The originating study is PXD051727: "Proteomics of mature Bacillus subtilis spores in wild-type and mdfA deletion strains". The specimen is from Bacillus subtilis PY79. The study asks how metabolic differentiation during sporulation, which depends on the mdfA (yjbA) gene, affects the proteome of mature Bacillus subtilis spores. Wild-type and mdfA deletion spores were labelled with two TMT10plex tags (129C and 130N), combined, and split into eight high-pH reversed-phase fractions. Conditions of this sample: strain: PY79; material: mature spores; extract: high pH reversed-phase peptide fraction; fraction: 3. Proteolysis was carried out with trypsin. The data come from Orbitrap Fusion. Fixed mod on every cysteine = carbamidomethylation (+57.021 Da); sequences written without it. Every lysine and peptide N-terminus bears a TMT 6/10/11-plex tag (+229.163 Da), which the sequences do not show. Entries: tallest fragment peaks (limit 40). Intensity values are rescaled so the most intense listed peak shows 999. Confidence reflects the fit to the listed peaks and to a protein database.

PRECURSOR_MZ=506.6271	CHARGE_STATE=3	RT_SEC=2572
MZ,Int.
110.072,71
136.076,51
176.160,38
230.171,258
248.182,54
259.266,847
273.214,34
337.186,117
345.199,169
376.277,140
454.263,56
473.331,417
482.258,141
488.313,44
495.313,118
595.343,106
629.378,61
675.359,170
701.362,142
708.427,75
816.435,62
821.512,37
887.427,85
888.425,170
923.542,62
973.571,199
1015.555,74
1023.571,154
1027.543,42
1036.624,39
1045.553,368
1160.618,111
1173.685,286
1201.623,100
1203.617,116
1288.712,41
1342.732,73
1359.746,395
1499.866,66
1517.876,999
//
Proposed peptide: DHIIISDPK plus a sodium ion in place of a proton (+21.982 Da), site not determined
Certainty: probable
Source protein: Spore coat protein GerQ (gerQ, P39620)
Position in protein: 138-146
Peak annotations: imm H = 110.072 | cleaved tag = 230.171 | b1 = 345.199 | y1 = 376.277 | a2 = 454.263 | y2 = 473.331 | b2 = 482.258 | b3 = 595.343 | b4 = 708.427 | b5 = 821.512 | y6 = 923.542 | b7-H2O = 1027.543 | y7 = 1036.624 | b7 = 1045.553 | y8 = 1173.685 | p = 1517.876